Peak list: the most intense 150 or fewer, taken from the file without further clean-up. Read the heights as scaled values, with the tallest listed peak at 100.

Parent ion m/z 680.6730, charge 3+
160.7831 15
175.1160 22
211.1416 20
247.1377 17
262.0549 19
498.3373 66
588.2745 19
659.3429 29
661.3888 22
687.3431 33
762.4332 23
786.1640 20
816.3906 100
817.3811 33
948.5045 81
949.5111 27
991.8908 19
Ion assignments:
175.1160	y1 +R
498.3373	y4 +PLI
661.3888	y5 +Y
948.5045	y8 +GET
588.2745	b5
687.3431	b6 +V
816.3906	b7 +E
659.3429	a6
211.1416	PL internal
949.5111	y8 iso1
Possible sequences:
* RSNETVEFEGETYPLIR - fairly high, 90%
Calculated monoisotopic mass: 2038.9960 Da
Share of listed intensity explained: 74%
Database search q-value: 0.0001
Species: Streptococcus pneumoniae

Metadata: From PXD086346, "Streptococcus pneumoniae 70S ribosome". Sample origin: Streptococcus pneumoniae TIGR4. Conditions of this sample: strain: TIGR4; material: purified 70S ribosome; genotype: wild type; extract: in-gel trypsin digest, three gel slices. The proteins were cleaved with trypsin. Instrument of acquisition: Q Exactive HF.